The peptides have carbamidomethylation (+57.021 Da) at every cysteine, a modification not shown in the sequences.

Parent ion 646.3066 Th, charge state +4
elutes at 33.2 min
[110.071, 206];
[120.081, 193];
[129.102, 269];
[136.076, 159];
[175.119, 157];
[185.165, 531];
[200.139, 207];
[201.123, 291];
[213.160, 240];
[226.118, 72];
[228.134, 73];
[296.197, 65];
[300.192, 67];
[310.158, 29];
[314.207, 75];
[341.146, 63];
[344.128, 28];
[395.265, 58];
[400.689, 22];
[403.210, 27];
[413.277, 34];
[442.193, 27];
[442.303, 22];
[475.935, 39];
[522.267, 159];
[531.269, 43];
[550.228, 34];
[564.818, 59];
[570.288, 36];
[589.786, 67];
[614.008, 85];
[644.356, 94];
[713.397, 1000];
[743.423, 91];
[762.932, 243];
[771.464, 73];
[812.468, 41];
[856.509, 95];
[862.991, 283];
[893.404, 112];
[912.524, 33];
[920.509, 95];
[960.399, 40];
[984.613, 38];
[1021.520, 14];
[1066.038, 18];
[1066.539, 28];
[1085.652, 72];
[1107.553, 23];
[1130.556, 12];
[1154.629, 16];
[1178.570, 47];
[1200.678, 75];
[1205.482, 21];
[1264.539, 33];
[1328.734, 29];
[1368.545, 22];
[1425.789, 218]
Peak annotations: 175.12 = y1 | 550.23 = y4 | 400.69 = y6++ | 960.40 = y7 | 1205.48 = y9 | 1368.55 = y10 | 228.13 = b2 | 200.14 = a2 | 110.07 = immonium H | 136.08 = immonium Y
Top hit: NLLGTHLGHSAIYNMCHLMEDR
Match confidence: 0.90
Elemental formula: C109H172N34O33S3 | Monoisotopic mass: 2581.1988 Da | Error: -0.6 ppm | Share of listed intensity explained: 15% | Cleavages seen: 7 of 21 | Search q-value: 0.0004 | Protein match: Tuberin (TSC2, P49815) | Position in protein: 262-283 | Protein's organism: Homo sapiens | Observed mass: 2581.197 Da | Stretches of unproven order: N1-L2, L3-I12, N14-M15, H17-L18, M19-D21

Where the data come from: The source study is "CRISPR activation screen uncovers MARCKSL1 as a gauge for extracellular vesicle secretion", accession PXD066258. The sample was prepared from Homo sapiens. TurboID streptavidin pull-down gel bands; reduction, alkylation, in-gel trypsin digestion. The sample was digested using trypsin. For these spectra the fragmentation method was HCD.